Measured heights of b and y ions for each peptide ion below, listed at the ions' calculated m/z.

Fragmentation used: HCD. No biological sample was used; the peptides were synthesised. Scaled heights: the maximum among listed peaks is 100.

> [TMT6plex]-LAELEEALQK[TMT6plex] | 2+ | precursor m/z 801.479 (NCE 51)
343.25:100 (b1)
376.28:25 (y1)
414.29:67 (b2)
504.33:11 (y2)
543.33:95 (b3)
617.42:4 (y3)
656.42:26 (b4)
688.46:2 (y4)
785.46:28 (b5)
914.50:14 (b6)
985.54:2 (b7)

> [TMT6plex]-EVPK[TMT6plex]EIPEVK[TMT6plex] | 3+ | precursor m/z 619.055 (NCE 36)
351.22:5 (y4^2)
359.21:32 (b1)
376.28:20 (y1)
456.80:10 (b4^2)
458.28:31 (b2)
475.34:20 (y2)
521.32:84 (b5^2)
577.86:62 (b6^2)
604.39:10 (y3)
626.39:3 (b7^2)
650.92:2 (y7^2)
690.91:22 (b8^2)
699.44:48 (y8^2)
701.44:100 (y4)
740.44:8 (b9^2)
748.98:17 (y9^2)
814.52:15 (y5)
943.57:5 (y6)
1041.63:10 (b5)
1154.72:7 (b6)
1380.81:2 (b8)
1397.88:1 (y8)
1479.88:1 (b9)

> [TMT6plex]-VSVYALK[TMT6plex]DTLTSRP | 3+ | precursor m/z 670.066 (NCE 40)
116.07:31 (y1)
272.17:9 (y2)
329.24:63 (b1)
359.20:13 (y3)
416.27:47 (b2)
460.25:12 (y4)
515.34:53 (b3)
573.34:11 (y5)
573.84:9 (y8^2)
610.39:25 (b7^2)
630.38:18 (y9^2)
665.90:16 (y10^2)
667.91:85 (b8^2)
674.38:100 (y6)
678.40:43 (b4)
718.43:37 (b9^2)
747.43:26 (y11^2)
749.44:41 (b5)
774.97:20 (b10^2)
789.41:23 (y7)
796.96:8 (y12^2)
825.50:10 (b11^2)
840.48:44 (y13^2)
862.52:15 (b6)
869.01:22 (b12^2)
1146.67:10 (y8)
1259.75:6 (y9)
1330.79:7 (y10)

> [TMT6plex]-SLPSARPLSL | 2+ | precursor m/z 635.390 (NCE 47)
132.10:6 (y1)
219.13:16 (y2)
317.20:99 (b1)
332.22:3 (y3)
421.26:13 (b6^2)
429.27:18 (y4)
430.29:100 (b2)
469.78:3 (b7^2)
526.33:3 (b8^2)
527.34:3 (b3)
569.84:2 (b9^2)
585.37:5 (y5)
614.37:37 (b4)
656.41:6 (y6)
685.41:15 (b5)
743.44:5 (y7)
840.49:23 (y8)
841.51:9 (b6)
953.58:5 (y9)